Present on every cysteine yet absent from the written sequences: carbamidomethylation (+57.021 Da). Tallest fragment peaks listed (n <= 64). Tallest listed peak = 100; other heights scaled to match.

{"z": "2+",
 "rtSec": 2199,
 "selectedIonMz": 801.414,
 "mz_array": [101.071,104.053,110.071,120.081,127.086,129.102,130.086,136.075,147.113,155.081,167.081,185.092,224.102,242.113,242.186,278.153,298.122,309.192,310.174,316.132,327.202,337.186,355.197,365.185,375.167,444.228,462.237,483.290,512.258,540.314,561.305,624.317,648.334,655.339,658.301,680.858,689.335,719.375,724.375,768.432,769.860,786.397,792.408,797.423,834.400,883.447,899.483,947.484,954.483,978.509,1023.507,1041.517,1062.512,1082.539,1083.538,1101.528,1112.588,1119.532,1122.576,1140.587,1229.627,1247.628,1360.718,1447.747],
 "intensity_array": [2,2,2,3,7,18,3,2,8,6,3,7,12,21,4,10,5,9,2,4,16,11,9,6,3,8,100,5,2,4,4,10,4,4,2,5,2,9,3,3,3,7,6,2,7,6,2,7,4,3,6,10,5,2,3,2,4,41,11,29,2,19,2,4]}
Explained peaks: 147.11 = y1, 278.15 = y2, 365.19 = y3, 462.24 = y4, 561.31 = y5, 648.33 = y6, 719.38 = y7, 834.40 = y8, 947.48 = y9, 1062.51 = y10, 1119.53 = y11, 1247.63 = y12, 624.32 = y12²⁺, 1360.72 = y13, 680.86 = y13²⁺, 1447.75 = y14, 724.38 = y14²⁺, 155.08 = b2, 242.11 = b3, 355.20 = b4, 483.29 = b5, 540.31 = b6, 655.34 = b7, 883.45 = b9, 954.48 = b10, 1041.52 = b11, 1140.59 = b12, 129.10 = y1-H2O, 130.09 = y1-NH3, 444.23 = y4-H2O, 1101.53 = y11-H2O, 1229.63 = y12-H2O, 224.10 = b3-H2O, 337.19 = b4-H2O, 1023.51 = b11-H2O, 512.26 = b11-H2O²⁺, 1122.58 = b12-H2O, 127.09 = a2, 327.20 = a4, 1112.59 = a12, 792.41 = parent-H2O²⁺, 167.08 = internal PS-H2O, 185.09 = internal PS, 242.19 = internal LK, 298.12 = internal PSM-H2O, 316.13 = internal PSM, 104.05 = imm M
Candidate peptides:
1) GPSLKGDLDASVPSMK [near certain, 99%]
Molecular formula: C68H116N18O24S | Cleavages seen: 14 of 15 | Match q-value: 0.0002 | Taxon: Homo sapiens | Precursor neutral mass: 1600.813 Da | Residues the ladder does not order: G1-P2

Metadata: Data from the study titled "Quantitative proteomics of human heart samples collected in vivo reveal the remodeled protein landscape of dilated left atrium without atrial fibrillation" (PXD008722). The analysed material came from Homo sapiens. Recorded for this sample: material: right atrium biopsy; clinical group: mitral valve regurgitation; fraction: 11. Cleaved with trypsin. The peptide ions were fragmented by HCD; the mass spectrometer was Q Exactive.